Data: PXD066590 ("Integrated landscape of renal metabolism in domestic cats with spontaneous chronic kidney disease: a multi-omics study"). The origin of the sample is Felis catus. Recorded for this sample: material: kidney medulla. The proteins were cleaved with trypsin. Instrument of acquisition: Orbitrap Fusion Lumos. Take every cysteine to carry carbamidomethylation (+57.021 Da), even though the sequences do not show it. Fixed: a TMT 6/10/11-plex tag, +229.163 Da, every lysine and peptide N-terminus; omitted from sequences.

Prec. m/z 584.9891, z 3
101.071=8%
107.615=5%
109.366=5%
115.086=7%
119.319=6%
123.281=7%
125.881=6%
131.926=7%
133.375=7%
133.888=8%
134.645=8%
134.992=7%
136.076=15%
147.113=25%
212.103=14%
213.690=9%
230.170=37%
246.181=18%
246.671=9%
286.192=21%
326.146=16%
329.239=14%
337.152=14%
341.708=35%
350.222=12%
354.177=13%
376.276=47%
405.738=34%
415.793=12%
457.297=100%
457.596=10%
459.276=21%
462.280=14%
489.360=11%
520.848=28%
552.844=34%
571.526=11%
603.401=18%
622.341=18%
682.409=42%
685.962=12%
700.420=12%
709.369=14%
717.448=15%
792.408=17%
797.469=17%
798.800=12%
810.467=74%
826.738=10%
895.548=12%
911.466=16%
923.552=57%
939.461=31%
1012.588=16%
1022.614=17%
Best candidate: QTYSTEPNNLK
ID confidence: 99%
Molecular formula: C71[13C]8H127N17[15N]2O25
Monoisotopic mass: 1751.9460 Da
Precursor error: -0.3 ppm
Share of listed intensity explained: 29%
Cleavages seen: 8 of 10
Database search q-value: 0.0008
Protein: Large ribosomal subunit protein eL28 (RPL28, A0ABI7YMG0)
Taxon: Felis catus
Neutral mass: 1751.945 Da
Marked peaks: 101.071: Q immonium, 136.076: Y immonium, 230.170: intact tag, 326.146: int(PNN), 376.276: y1, 459.276: b2, 489.360: y2, 603.401: y3, 622.341: b3, 700.420: y4-NH3, 709.369: b4, 717.448: y4, 792.408: b5-H2O, 797.469: y5-NH3, 911.466: a6, 939.461: b6